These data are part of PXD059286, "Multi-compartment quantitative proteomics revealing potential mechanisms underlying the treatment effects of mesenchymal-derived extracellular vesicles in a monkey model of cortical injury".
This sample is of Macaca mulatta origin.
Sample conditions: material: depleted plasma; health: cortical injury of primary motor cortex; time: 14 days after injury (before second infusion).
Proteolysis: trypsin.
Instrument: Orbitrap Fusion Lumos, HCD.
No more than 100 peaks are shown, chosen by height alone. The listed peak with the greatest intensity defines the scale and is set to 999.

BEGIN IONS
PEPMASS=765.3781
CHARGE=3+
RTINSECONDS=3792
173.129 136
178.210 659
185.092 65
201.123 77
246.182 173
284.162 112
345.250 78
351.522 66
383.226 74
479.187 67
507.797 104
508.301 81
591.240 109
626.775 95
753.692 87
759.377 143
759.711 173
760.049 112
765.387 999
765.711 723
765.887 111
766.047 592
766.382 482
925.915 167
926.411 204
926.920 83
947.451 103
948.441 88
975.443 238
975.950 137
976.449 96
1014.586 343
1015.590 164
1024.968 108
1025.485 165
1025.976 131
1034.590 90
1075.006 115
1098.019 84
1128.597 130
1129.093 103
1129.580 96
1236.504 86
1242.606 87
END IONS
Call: VTTVASHTSDSGVPSGVTEVVVK, carrying a calcium ion in place of two protons (+37.947 Da) at an undetermined site, 0.40
Precursor neutral mass: 2293.112 Da
Assigned peaks: y3 2+ = 173.129 | internal PS = 185.092 | b2 = 201.123 | y2 = 246.182 | b3-H2O = 284.162 | y3 = 345.250 | b4-H2O = 383.226 | y10 2+ = 507.797 | y10 2+ M+1 = 508.301 | b12 2+ = 591.240 | p-H2O 3+ = 759.377 | p-H2O 3+ M+1 = 759.711 | p-H2O 3+ M+2 = 760.049 | b19 2+ = 925.915 | b19 2+ M+1 = 926.411 | b19 2+ M+2 = 926.920 | y19 2+ = 947.451 | b20 2+ = 975.443 | b20 2+ M+1 = 975.950 | b20 2+ M+2 = 976.449 | y10 = 1014.586 | y10 M+1 = 1015.590 | b21 2+ = 1024.968 | y22 2+ = 1098.019